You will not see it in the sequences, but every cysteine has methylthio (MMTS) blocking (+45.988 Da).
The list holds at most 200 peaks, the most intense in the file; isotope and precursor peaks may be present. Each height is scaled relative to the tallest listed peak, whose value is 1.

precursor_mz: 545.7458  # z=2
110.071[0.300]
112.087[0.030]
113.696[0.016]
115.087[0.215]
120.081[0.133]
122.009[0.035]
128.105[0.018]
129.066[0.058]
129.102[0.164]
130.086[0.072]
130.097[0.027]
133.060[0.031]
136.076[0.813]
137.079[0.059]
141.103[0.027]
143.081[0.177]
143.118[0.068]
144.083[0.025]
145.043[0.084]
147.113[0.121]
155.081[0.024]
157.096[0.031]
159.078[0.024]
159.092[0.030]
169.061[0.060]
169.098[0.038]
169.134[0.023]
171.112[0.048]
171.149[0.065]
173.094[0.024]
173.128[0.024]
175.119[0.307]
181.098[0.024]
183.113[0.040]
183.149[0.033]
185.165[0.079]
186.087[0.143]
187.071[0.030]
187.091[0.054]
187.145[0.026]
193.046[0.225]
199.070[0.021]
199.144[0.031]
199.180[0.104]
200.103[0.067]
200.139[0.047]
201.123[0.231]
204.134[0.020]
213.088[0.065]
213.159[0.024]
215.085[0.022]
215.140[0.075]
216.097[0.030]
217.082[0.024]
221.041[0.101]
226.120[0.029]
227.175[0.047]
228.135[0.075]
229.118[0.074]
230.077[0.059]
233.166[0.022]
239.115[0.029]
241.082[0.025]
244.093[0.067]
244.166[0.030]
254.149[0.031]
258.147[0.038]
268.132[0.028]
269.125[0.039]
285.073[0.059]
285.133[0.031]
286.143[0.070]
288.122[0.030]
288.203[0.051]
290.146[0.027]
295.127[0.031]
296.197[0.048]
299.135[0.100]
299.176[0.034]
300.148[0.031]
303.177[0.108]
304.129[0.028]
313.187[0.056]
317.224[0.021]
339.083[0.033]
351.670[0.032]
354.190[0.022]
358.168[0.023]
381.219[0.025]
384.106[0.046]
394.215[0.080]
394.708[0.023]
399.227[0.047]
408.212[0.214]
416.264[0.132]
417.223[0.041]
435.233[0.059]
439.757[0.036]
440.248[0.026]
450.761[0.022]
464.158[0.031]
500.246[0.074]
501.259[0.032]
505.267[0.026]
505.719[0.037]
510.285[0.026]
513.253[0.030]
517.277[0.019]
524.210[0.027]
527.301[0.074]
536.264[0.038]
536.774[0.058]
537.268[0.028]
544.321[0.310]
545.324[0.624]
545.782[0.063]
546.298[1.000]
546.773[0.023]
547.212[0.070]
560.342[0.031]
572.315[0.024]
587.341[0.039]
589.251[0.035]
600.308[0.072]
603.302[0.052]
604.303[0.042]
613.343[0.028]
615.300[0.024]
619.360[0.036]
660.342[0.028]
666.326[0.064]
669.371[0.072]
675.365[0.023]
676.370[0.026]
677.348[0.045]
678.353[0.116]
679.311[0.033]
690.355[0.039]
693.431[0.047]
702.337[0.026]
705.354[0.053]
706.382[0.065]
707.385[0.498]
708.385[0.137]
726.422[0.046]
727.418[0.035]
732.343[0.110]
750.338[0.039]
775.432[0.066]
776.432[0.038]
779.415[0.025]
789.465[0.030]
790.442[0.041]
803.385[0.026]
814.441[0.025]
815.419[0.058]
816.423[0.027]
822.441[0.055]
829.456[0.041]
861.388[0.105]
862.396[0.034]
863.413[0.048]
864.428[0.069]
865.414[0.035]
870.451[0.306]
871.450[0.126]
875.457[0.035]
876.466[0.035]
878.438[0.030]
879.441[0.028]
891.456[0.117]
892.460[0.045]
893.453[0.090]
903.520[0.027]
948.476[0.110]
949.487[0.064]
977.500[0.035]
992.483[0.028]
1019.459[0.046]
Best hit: ACYYQIQR, 0.99
Elemental formula: C47H71N13O13S2; Error: +3.2 ppm; Bond coverage: 6 of 7; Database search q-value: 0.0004; Protein: Alsin (Als2, P0C5Y8); Order not fixed by the main ion series: Y4-Q5
Peak labels:
mz,ion
112.09,Imm-R-17
136.08,Imm-Y
137.08,Imm-Y isotope
175.12,y1
193.05,a2
221.04,b2
303.18,y2
354.19,y5(2+)
384.11,b3
416.26,y3
527.30,y4-17
690.36,y5-17
707.39,y5
708.39,y5 isotope
870.45,y6
871.45,y6 isotope
1019.46,y7

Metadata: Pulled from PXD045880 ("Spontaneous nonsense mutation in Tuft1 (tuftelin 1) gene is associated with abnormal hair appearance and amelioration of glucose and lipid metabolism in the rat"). Sample source (organism): Rattus norvegicus. The sample: strain: BXH6 recombinant inbred; material: liver; genotype: wild type. Digestion protease: trypsin. MS instrument: Orbitrap Exploris 480 | fragmentation: HCD.